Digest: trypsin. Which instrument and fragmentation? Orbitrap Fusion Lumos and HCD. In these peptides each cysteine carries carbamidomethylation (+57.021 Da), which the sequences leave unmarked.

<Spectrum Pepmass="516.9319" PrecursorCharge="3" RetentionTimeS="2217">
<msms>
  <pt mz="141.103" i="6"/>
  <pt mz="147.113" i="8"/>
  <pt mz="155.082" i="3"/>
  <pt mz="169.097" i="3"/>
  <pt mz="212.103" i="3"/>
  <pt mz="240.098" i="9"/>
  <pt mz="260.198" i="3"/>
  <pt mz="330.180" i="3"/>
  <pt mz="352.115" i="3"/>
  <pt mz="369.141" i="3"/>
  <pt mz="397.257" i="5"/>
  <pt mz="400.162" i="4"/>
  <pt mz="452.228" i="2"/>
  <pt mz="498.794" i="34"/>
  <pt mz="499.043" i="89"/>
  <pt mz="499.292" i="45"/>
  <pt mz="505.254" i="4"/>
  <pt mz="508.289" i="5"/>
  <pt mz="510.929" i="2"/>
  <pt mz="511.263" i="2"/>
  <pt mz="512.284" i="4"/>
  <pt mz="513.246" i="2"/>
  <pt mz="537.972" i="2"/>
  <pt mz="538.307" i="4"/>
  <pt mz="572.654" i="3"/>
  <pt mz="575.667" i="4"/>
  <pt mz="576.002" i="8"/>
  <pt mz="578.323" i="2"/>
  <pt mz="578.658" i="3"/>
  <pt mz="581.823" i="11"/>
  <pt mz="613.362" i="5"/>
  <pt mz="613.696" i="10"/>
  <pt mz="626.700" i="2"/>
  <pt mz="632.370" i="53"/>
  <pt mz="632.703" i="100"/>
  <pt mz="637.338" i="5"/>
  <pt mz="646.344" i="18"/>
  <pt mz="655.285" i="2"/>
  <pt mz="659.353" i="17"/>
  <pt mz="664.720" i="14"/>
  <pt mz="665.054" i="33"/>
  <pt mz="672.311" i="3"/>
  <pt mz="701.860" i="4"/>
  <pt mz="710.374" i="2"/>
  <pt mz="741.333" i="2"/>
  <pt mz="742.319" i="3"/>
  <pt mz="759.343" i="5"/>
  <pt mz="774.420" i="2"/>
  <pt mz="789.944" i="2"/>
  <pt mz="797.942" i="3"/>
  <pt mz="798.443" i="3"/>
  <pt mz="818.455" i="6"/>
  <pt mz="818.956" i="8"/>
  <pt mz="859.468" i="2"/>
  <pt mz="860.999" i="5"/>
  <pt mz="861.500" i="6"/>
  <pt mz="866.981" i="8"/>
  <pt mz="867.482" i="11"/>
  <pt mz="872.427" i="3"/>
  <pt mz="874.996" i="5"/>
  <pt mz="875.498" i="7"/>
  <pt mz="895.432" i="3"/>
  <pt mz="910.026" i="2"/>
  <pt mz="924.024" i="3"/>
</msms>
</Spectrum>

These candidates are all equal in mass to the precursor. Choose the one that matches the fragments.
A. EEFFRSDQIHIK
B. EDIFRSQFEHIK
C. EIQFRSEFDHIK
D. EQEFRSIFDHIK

Select D (EQEFRSIFDHIK). Matched b and y ions per candidate: 4 for A, 4 for B, 7 for C and 11 for D.

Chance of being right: 99%
Annotated peaks:
m/z 646.344: y10++
m/z 659.353: y5
m/z 581.823: y9++
m/z 240.098: b2-H2O
m/z 147.113: y1
m/z 508.289: y8++
m/z 759.343: b6-H2O
m/z 637.338: y10-H2O++
m/z 397.257: y3
m/z 701.860: y11-NH3++
m/z 512.284: y4
m/z 400.162: FDH internal
m/z 260.198: y2
m/z 369.141: b3-H2O
m/z 330.180: y5++
m/z 872.427: b7-H2O
m/z 672.311: b5-H2O
m/z 513.246: IFDH internal
m/z 511.263: precursor-H2O+++ iso1
m/z 510.929: precursor-H2O+++
m/z 859.468: y7
m/z 710.374: y11++